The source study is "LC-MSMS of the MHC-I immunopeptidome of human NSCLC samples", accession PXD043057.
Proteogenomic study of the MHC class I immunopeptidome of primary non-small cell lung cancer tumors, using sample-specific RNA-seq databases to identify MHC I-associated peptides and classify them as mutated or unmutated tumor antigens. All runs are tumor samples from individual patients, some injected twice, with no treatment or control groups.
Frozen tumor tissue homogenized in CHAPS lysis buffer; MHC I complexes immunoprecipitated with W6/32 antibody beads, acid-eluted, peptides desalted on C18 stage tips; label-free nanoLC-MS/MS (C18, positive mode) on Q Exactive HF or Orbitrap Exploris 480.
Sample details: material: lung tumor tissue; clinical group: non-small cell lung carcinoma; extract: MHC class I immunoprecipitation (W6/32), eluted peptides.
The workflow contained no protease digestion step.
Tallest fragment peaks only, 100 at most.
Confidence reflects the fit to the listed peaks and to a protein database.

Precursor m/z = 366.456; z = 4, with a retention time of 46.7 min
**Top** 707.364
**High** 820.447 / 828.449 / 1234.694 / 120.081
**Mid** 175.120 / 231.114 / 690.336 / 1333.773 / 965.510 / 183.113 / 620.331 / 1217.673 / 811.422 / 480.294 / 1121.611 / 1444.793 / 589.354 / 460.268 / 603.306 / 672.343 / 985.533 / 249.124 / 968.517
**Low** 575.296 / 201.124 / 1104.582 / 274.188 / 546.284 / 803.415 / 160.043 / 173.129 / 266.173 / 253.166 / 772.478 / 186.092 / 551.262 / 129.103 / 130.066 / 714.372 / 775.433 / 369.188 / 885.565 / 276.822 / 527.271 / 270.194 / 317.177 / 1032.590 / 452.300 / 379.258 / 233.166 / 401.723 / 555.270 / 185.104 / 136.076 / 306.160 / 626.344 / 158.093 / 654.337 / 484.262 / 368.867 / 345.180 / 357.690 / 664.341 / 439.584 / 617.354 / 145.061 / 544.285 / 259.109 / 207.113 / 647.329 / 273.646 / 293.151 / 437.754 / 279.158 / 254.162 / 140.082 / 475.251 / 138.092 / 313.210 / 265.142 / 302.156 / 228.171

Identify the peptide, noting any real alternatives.
EVLRHPRDWVR
Est. probability: 0.99

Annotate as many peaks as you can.
158.093 [y1-NH3] | 175.120 [y1] | 201.124 [a2] | 274.188 [y2] | 276.822 [y6^3] | 357.690 [y5-NH3^2] | 369.188 [internal PRD] | 460.268 [y3] | 480.294 [b4-H2O] | 555.270 [internal PRDW] | 575.296 [y4] | 617.354 [b5-H2O] | 654.337 [internal PRDWV] | 714.372 [y5-NH3] | 811.422 [y6-NH3] | 828.449 [y6] | 965.510 [y7] | 985.533 [b8-H2O] | 1104.582 [y8-NH3] | 1121.611 [y8] | 1217.673 [y9-NH3] | 1234.694 [y9] | 1333.773 [y10]

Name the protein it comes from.
Oxygen-dependent coproporphyrinogen-III oxidase, mitochondrial (CPOX, P36551), residues 444 to 454.